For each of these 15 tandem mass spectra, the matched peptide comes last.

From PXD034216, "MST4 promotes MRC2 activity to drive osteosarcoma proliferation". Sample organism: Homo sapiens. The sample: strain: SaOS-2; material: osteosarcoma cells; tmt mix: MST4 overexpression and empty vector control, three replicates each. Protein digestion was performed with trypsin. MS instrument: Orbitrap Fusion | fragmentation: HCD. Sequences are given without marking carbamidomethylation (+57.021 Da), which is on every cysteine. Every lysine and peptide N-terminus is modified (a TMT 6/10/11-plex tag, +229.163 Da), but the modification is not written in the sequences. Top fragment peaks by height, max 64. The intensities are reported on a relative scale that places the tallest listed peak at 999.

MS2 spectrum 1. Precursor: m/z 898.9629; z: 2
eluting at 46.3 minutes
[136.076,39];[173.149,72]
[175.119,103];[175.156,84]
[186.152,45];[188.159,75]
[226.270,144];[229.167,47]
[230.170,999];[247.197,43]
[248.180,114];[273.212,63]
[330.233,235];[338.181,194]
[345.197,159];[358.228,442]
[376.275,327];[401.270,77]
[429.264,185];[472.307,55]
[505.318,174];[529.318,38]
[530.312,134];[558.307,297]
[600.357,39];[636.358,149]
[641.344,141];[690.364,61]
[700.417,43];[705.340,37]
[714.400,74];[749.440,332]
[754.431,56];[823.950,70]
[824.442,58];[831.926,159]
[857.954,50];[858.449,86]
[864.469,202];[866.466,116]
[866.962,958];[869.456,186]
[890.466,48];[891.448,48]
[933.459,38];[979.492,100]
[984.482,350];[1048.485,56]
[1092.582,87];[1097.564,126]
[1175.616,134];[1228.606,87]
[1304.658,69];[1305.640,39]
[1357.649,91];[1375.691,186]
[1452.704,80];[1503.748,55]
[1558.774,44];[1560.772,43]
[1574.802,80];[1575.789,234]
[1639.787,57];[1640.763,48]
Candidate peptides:
#1 QAEM[Oxidation]LDDLMEK 99%
Peak labels: intact tag 230.170, a1 330.233, b1 358.228, y1 376.275, a2 401.270, b2 429.264, y2 505.318, a3 530.312, b3 558.307, y3 636.358, b4-CH4SO 641.344, b4 705.340, y4 749.440, b5-CH4SO 754.431, y5 864.469, prec-CH4SO^2 866.962, b6-CH4SO 869.456, b6 933.459, y6 979.492, b7-CH4SO 984.482, b7 1048.485, y7 1092.582, b8-CH4SO 1097.564, y8-CH4SO 1175.616, b9-CH4SO 1228.606, y9-CH4SO 1304.658, b10-CH4SO 1357.649, y10-CH4SO 1375.691

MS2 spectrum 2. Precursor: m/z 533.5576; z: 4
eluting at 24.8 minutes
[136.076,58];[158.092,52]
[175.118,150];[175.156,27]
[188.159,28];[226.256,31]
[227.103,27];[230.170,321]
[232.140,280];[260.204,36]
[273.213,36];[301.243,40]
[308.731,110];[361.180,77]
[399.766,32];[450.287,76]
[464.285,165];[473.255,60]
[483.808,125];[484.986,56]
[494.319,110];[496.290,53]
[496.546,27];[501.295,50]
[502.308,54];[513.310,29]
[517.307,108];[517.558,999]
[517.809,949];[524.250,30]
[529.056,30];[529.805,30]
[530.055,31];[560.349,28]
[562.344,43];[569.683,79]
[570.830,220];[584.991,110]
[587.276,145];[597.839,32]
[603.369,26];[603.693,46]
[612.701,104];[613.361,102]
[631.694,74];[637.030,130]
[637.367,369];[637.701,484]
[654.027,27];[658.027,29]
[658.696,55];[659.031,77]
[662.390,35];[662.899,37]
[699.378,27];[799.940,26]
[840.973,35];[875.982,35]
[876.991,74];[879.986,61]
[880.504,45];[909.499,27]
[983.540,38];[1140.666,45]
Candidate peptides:
#1 M[Oxidation]KQEPVKPEEGR 99%
Peak labels: y1-NH3 158.092, y1 175.118, intact tag 230.170, y2 232.140, y3 361.180, b4^2 496.290, prec-CH4SO^4 517.558, prec-CH4SO^4 isotope 517.809, prec-H2O^4 529.056, y8^2 570.830, y5 587.276, y10^2 699.378, y8 1140.666

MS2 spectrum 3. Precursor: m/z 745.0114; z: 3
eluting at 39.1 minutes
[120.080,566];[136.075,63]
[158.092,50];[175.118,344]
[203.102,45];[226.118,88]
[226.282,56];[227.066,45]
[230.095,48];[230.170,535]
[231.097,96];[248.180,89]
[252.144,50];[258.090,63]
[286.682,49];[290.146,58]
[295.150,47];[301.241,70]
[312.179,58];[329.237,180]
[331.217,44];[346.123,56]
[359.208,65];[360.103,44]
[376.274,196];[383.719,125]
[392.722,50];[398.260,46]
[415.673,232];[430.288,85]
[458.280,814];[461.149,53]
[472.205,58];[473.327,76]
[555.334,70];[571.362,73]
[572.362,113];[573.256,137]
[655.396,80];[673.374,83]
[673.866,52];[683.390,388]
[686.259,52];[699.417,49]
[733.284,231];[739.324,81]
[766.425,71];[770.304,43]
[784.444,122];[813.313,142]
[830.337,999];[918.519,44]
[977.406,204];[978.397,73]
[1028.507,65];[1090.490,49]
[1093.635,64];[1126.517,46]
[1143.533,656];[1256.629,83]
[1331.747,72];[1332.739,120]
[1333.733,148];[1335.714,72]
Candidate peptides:
#1 VEPQTEDDLFPCTCHR 99%
Peak labels: immonium F 120.080, y1-NH3 158.092, y1 175.118, int TE-CO 203.102, int PQ 226.118, int PC-CO 230.095, intact tag 230.170, int TE 231.097, int PC 258.090, y2-NH3 295.150, a1 301.241, y2 312.179, b1 329.237, int TED 346.123, int EDD 360.103, y6^2 415.673, a2 430.288, b2 458.280, int TEDD 461.149, y3 472.205, b3 555.334, y4 573.256, a4 655.396, b4 683.390, int PQTEDD 686.259, y5 733.284, b5-H2O 766.425, b5 784.444, y6-NH3 813.313, y6 830.337, y7 977.406, b7 1028.507, y8 1090.490, b8-NH3 1126.517, b8 1143.533, b9 1256.629

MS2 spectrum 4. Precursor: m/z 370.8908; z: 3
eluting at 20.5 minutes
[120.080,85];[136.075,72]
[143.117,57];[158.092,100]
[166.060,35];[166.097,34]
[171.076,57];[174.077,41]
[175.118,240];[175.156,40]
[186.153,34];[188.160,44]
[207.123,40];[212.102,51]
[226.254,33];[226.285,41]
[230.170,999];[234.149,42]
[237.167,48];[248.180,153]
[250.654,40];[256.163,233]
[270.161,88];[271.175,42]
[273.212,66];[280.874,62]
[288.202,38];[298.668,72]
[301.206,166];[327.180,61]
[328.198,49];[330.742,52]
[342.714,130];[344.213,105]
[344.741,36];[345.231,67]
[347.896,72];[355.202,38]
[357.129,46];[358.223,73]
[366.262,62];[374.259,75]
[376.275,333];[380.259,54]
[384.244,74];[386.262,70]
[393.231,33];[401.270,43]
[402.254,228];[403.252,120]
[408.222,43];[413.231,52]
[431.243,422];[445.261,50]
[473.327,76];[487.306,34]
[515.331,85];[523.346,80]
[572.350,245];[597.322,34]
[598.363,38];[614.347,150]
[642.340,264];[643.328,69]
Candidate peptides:
#1 ATHGGLGLR 99%
Peak labels: y1-NH3 158.092, y1 175.118, intact tag 230.170, b3^2 270.161, y2-NH3 271.175, a1 273.212, y2 288.202, b4^2 298.668, b1 301.206, b5^2 327.180, y3-NH3 328.198, y7^2 355.202, a2 374.259, b2-H2O 384.244, b2 402.254, y5 515.331, y6 572.350

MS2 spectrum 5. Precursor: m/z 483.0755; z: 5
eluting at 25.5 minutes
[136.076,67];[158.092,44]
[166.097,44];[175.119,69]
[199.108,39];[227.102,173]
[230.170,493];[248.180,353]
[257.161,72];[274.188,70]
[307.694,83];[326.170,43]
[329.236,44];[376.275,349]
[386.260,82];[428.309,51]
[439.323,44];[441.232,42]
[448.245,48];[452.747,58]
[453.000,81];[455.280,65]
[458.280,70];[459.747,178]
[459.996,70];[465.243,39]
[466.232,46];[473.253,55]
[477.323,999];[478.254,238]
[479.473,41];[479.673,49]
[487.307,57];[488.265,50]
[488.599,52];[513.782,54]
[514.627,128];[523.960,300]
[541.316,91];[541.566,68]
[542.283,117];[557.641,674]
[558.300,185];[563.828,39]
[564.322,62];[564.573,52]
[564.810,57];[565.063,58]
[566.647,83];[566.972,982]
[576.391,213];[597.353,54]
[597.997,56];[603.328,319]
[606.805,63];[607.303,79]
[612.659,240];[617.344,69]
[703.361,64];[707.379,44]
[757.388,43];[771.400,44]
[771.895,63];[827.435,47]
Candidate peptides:
#1 IDRPEDAGEKEHVTK 99%
Peak labels: int PE-CO 199.108, int PE 227.102, intact tag 230.170, b3^2 307.694, y1 376.275, b2 458.280, y2 477.323, b6^2 478.254, prec-H2O^5 479.473, prec-NH3^5 479.673, int EK 487.307, b10^3 523.960, b8^2 542.283, b11^3 566.972, y3 576.391, b3-NH3 597.353, b9^2 606.805, b9^2 isotope 607.303, b12^3 612.659

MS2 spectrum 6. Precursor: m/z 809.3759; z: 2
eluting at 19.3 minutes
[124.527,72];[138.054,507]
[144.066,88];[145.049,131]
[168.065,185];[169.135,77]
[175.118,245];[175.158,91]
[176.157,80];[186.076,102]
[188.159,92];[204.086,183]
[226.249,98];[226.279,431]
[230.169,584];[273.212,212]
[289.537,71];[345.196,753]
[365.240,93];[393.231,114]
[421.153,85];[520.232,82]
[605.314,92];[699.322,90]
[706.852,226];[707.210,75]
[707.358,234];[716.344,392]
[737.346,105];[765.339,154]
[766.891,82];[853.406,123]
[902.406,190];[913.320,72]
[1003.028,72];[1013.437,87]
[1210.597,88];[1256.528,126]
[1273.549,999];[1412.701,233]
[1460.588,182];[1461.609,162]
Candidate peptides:
#1 DPYCHPVCANR 99%
Peak labels: y1 175.118, intact tag 230.169, b1 345.196, int PYC 421.153, y4 520.232, b3 605.314, y6-NH3 699.322, y6 716.344, a4 737.346, b4 765.339, y7 853.406, b5 902.406, y8 1013.437, y10-NH3 1256.528, y10 1273.549

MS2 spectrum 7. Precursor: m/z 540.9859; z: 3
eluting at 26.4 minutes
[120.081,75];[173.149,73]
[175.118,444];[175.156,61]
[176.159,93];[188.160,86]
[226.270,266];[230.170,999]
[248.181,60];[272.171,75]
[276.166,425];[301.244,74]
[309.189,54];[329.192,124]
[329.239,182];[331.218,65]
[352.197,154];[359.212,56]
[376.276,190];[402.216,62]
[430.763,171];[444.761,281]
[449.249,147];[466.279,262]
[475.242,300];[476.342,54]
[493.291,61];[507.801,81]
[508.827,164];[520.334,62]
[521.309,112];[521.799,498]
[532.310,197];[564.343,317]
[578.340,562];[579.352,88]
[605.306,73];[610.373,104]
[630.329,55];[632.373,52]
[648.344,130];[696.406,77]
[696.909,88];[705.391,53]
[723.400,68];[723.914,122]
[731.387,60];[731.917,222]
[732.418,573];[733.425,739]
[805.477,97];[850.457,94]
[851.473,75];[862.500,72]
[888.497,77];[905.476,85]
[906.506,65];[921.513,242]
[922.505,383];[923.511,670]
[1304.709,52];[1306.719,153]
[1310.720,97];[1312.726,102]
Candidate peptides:
#1 GDKEPGLPPPR 99%
Peak labels: y1 175.118, intact tag 230.170, y2 272.171, y3-NH3 352.197, b2 402.216, b4^2 444.761, y4-NH3 449.249, y4 466.279, b5^2 493.291, b6^2 521.799, b7^2 578.340, y5 579.352, y9^2 610.373, b10^2 723.914, y7 733.425

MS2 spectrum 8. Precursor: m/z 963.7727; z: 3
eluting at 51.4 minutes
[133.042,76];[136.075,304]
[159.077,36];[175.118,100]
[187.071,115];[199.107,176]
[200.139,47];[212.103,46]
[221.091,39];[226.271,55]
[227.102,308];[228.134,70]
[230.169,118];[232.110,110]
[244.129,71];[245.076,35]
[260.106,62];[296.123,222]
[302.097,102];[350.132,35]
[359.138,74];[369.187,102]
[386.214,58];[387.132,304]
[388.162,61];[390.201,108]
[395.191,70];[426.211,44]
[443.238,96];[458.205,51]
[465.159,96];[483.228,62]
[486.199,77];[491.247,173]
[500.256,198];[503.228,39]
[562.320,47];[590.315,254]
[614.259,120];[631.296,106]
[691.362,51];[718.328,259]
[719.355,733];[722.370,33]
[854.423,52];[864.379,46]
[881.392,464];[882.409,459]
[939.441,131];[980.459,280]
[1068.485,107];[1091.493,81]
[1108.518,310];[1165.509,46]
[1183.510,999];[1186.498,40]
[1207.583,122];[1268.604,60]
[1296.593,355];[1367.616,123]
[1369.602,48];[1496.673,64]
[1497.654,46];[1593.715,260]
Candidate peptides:
#1 CTVEYGEDLPECVQVYSMGGPNR 99%
Peak labels: immonium C(cam) 133.042, immonium Y 136.075, int GE-CO 159.077, y1 175.118, int GE 187.071, int PE-CO 199.107, int VQ-CO 200.139, int PN 212.103, int YG 221.091, int PE 227.102, int VQ 228.134, intact tag 230.169, int CV-CO 232.110, int ED 245.076, int CV 260.106, int GED 302.097, int EYG 350.132, y3-NH3 369.187, y3 386.214, int PEC 387.132, int CVQ 388.162, b1 390.201, y4-NH3 426.211, y4 443.238, int YGED 465.159, y5-NH3 483.228, int PECV 486.199, b2 491.247, y5 500.256, a3 562.320, b3 590.315, int PECVQ 614.259, y6 631.296, a4 691.362, y7 718.328, b4 719.355, y8 881.392, b6 939.441, y9 980.459, b7 1068.485, y10-NH3 1091.493, y10 1108.518, b8-H2O 1165.509, b8 1183.510, y11 1207.583, a9 1268.604, b9 1296.593, y12 1367.616, y14 1593.715

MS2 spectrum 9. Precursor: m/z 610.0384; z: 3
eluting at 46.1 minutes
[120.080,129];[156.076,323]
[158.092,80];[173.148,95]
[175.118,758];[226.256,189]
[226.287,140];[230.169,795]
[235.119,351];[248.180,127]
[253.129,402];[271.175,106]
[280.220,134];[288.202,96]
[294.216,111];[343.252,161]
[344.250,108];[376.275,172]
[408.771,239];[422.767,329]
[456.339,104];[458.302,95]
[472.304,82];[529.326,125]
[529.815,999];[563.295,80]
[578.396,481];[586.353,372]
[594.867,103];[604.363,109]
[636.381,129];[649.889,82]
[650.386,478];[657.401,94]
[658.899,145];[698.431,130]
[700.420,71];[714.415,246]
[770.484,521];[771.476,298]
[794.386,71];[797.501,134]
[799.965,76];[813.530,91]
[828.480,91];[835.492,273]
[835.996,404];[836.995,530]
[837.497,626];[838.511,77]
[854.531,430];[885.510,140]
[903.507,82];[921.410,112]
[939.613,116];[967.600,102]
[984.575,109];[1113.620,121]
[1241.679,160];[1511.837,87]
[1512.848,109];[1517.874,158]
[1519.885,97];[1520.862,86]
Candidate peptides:
#1 KQEVDLQQLIR 99%
Peak labels: y1-NH3 158.092, y1 175.118, intact tag 230.169, y2-NH3 271.175, y2 288.202, b1^2 294.216, b3^2 422.767, b4^2 472.304, b5^2 529.815, b6^2 586.353, prec-NH3^3 604.363, b7^2 650.386, y5 657.401, b8^2 714.415, y6 770.484, y7 885.510, y8 984.575, y9 1113.620, y10 1241.679

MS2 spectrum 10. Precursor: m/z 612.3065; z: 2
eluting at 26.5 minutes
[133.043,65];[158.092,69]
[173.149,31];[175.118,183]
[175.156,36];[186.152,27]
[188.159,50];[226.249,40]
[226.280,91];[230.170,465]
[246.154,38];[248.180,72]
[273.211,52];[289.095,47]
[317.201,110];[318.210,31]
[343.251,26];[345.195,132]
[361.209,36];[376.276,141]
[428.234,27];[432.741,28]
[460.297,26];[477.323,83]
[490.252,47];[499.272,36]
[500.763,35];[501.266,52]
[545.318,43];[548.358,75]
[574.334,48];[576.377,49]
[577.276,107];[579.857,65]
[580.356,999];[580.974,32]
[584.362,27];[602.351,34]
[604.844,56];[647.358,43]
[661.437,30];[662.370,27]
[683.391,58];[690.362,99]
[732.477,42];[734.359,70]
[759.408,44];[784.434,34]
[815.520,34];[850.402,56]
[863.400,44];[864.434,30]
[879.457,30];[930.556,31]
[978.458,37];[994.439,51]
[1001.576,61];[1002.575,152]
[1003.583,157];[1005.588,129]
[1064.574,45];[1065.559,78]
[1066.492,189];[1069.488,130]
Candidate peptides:
#1 MESICQAR 90%
Peak labels: immonium C(cam) 133.043, y1-NH3 158.092, y1 175.118, intact tag 230.170, y2 246.154, b1 361.209, b2 490.252, b3 577.276, a4 662.370, b4 690.362, y6 734.359, b5 850.402, y7 863.400, b6 978.458

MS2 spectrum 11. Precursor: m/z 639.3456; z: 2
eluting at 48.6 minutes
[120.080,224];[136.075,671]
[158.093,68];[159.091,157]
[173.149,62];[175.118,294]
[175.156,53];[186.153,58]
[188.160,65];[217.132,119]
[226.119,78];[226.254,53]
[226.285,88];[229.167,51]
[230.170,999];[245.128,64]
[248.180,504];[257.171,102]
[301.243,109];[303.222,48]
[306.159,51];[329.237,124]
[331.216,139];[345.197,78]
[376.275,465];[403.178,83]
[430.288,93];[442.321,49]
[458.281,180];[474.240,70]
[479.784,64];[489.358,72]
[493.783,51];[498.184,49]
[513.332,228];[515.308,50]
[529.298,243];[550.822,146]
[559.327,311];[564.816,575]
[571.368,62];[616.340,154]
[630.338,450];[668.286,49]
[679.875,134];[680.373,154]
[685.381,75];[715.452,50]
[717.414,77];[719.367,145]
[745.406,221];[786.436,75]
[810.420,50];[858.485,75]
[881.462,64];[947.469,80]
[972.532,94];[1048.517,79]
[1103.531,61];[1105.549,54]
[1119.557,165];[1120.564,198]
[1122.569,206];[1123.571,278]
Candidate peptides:
#1 TVEWLNMR 99%
Peak labels: y1-NH3 158.093, immonium W 159.091, y1 175.118, intact tag 230.170, a1 303.222, y2 306.159, b1 331.216, y3-NH3 403.178, b2 430.288, y7^2 474.240, b3 559.327, prec-H2O^2 630.338, a4 717.414, y5 719.367, b4 745.406, b5 858.485, y7 947.469, b6 972.532

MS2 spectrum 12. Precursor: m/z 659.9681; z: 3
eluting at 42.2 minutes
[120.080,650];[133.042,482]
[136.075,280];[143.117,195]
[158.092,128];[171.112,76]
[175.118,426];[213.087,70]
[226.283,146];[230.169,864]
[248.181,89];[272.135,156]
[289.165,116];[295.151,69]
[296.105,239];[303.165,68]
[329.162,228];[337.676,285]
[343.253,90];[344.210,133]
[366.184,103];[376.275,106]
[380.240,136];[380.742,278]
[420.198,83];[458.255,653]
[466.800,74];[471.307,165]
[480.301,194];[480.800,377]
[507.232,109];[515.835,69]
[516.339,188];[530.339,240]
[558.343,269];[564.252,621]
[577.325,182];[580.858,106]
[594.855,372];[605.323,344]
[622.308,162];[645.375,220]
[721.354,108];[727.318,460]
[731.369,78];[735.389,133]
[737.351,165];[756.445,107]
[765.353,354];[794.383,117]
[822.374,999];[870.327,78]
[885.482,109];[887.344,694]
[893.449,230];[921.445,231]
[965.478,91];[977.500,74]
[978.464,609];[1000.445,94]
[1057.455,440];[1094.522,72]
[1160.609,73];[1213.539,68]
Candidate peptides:
#1 NNFCGVGICYGSMNR 99%
Peak labels: immonium F 120.080, immonium C(cam) 133.042, immonium Y 136.075, int GI-CO 143.117, y1-NH3 158.092, int GI 171.112, y1 175.118, intact tag 230.169, y2-NH3 272.135, y2 289.165, b1 344.210, y3 420.198, b2 458.255, y4 507.232, y5 564.252, a3 577.325, b3 605.323, y6 727.318, b4 765.353, a5 794.383, b5 822.374, y7-NH3 870.327, y7 887.344, a6 893.449, b6 921.445, b7 978.464, y8 1000.445, y9 1057.455, y11 1213.539

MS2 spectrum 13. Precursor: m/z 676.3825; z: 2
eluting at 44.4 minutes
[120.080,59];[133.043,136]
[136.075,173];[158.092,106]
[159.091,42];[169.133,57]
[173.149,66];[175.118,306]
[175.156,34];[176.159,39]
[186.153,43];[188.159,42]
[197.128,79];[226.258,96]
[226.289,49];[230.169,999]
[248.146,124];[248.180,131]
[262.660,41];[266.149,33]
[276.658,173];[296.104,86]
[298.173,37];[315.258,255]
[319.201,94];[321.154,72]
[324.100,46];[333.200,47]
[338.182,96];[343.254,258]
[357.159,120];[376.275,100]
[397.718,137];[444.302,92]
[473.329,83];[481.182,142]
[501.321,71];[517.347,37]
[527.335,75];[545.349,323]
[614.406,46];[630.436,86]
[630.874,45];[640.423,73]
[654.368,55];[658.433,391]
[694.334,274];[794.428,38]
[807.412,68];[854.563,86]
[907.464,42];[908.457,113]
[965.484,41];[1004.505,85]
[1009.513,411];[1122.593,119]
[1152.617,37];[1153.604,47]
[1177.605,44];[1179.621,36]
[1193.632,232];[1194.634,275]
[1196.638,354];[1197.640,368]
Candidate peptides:
#1 ITTIPVCYR 99%
Peak labels: immonium C(cam) 133.043, immonium Y 136.075, y1-NH3 158.092, int PV-CO 169.133, y1 175.118, int PV 197.128, intact tag 230.169, int CY-CO 296.104, a1 315.258, y2-NH3 321.154, int CY 324.100, y2 338.182, b1 343.254, int PVC 357.159, b2 444.302, y3-NH3 481.182, b3-H2O 527.335, b3 545.349, a4 630.436, b4-H2O 640.423, b4 658.433, y5 694.334, y6 807.412, y7 908.457, y8 1009.513

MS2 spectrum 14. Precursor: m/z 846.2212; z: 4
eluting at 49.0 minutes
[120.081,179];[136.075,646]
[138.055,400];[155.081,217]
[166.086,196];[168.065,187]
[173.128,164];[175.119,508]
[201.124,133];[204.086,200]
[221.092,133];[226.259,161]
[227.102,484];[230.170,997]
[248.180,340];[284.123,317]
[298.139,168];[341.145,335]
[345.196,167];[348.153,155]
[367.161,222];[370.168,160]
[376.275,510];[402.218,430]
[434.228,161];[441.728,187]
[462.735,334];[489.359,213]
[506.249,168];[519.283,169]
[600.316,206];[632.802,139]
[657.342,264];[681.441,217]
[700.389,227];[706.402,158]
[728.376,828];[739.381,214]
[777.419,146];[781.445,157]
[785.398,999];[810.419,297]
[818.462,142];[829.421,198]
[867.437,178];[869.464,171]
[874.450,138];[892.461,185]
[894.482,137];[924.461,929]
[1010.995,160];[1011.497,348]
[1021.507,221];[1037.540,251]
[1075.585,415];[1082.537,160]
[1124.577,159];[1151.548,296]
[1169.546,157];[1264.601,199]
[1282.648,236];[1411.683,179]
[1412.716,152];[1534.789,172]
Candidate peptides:
#1 DIEISTEEEKDTGDLKDSSLLK 90%
Peak labels: intact tag 230.170, b1 345.196, y1 376.275, y2 489.359, y8^2 681.441, b17^3 869.464, b11^2 874.450, b14^2 1010.995, b14^2 isotope 1011.497

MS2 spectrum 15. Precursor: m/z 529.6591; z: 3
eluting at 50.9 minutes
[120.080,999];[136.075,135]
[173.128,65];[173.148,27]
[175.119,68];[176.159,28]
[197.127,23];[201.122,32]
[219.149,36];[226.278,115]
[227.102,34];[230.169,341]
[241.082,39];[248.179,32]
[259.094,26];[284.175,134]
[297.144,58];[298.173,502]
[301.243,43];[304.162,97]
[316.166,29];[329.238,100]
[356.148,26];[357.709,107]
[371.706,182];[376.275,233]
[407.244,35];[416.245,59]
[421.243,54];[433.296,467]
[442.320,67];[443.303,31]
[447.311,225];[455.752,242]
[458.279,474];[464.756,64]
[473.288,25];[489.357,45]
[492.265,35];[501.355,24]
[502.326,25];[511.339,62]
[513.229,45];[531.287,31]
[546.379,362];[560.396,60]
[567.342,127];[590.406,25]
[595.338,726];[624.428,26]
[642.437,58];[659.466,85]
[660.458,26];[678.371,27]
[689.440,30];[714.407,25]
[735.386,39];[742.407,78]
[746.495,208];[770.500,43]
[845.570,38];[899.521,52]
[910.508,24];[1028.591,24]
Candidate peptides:
#1 VEHFVSILGK 99%
Peak labels: immonium F 120.080, int SI-CO 173.128, int SI 201.122, intact tag 230.169, b3^2 298.173, a1 301.243, b1 329.238, b4^2 371.706, y1 376.275, b5^2 421.243, y2 433.296, b6-H2O^2 455.752, b2 458.279, b6^2 464.756, y3 546.379, a3 567.342, b3 595.338, y4-NH3 642.437, y4 659.466, a4 714.407, b4 742.407, y5 746.495, y6 845.570